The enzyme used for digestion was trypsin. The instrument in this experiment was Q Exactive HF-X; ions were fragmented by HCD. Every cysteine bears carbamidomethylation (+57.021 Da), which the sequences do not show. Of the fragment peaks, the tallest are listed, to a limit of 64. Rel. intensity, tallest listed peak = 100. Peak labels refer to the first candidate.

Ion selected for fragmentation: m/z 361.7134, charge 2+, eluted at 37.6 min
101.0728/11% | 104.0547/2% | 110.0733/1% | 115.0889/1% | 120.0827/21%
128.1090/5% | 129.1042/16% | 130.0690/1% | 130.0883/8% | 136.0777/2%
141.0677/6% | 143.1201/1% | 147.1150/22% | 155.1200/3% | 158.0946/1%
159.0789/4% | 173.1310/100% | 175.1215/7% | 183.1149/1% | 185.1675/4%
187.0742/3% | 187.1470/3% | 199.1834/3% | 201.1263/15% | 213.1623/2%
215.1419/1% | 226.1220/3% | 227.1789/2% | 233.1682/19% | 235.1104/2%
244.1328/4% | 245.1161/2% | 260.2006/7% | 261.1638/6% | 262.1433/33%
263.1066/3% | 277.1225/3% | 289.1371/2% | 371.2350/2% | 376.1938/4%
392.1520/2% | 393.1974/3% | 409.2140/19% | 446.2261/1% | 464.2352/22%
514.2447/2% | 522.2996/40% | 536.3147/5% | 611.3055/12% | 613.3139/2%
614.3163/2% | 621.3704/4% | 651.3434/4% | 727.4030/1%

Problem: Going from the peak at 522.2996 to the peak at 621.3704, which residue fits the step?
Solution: Peak-to-peak difference 99.0708; matches valine (V), residue mass 99.0684.

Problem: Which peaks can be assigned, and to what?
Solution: y3 +SGV = 262.1433, y4 +F = 409.2140, y5 +I = 522.2996, y6 +V = 621.3704, b2 +TV = 201.1263, y3-H2O = 244.1328, b2-H2O = 183.1149, a2 = 173.1310, VI-CO internal = 185.1675, VI internal = 213.1623, IF-CO internal = 233.1682, FS internal = 235.1104, IF internal = 261.1638, immonium F = 120.0827

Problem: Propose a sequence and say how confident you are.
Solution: TVIFSGV (probable, 95%)

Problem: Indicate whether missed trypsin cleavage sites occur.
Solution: No, none.

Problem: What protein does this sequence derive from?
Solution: Tryptophan--tRNA ligase (trpS, A0A1D2LWH5, Brochothrix thermosphacta), residues 2 to 8.